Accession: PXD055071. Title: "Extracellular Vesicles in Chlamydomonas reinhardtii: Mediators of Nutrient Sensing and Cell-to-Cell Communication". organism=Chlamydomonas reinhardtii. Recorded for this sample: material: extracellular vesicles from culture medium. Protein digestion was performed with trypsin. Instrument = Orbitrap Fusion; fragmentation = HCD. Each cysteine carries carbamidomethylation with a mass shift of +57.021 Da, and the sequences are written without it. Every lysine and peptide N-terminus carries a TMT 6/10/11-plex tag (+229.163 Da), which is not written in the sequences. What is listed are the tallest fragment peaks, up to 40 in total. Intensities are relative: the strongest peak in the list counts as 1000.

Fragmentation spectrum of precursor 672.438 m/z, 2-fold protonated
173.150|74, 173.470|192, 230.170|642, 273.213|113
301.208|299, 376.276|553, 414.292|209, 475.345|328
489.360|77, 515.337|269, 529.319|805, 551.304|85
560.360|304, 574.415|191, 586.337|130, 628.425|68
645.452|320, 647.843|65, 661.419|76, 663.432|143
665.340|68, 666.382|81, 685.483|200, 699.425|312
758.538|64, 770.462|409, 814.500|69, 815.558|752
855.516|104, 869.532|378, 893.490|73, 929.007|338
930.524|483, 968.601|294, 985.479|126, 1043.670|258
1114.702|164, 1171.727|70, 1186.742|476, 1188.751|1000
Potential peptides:
1. ALDGLAVVK (confidence 99%)
Mods: only the fixed ones
Formula: C56[13C]8H112N12[15N]2O16
Calculated monoisotopic mass: 1342.8590 Da
Cleavages seen: 8 of 8
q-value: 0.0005
Species: Chlamydomonas reinhardtii
Neutral mass: 1342.861 Da
Residues the ladder does not order: none
Peak labels:
- y1 +K, 376.276
- y2 +V, 475.345
- y3 +V, 574.415
- y4 +A, 645.452
- y5 +L, 758.538
- y6 +G, 815.558
- y8 +LD, 1043.670
- b1 +A, 301.208
- b2 +L, 414.292
- b3 +D, 529.319
- b4 +G, 586.337
- b5 +L, 699.425
- b6 +A, 770.462
- b7 +V, 869.532
- b8 +V, 968.601
- y4-NH3, 628.425
- a1, 273.213
- precursor-H2O++, 663.432
- intact tag, 230.170